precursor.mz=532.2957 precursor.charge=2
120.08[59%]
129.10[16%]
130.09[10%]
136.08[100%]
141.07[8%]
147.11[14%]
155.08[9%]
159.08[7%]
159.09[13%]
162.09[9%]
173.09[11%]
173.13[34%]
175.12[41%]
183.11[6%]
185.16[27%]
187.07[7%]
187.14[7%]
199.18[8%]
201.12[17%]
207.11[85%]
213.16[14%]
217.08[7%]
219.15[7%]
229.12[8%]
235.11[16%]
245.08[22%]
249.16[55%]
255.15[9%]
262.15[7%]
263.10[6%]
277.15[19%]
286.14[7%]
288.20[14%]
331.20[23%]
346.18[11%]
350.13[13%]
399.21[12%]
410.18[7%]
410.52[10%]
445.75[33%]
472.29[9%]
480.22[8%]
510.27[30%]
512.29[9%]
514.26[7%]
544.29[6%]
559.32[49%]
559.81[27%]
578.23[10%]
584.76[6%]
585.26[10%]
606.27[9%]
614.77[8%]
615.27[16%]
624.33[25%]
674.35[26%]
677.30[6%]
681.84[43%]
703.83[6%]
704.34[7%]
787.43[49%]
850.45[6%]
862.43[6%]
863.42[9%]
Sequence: YLLDSPSLR [near certain, 99%]
Monoisotopic mass: 1062.5710 Da; Share of listed intensity explained: 31%; Bonds covered: 6 of 8; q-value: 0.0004; Stretches of unproven order: Y1-L2, P6-S7
Peak assignments: 136.08 imm Y; 175.12 y1; 249.16 a2; 277.15 b2; 288.20 y2; 472.29 y4; 559.32 y5; 674.35 y6; 787.43 y7

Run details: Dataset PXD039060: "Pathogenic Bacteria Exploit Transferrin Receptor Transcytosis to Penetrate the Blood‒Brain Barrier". Sample from Homo sapiens. The sample: strain: HBMEC (human brain microvascular endothelial cells). Digestion enzyme: trypsin. Acquisition details: instrument Q Exactive HF, fragmentation HCD.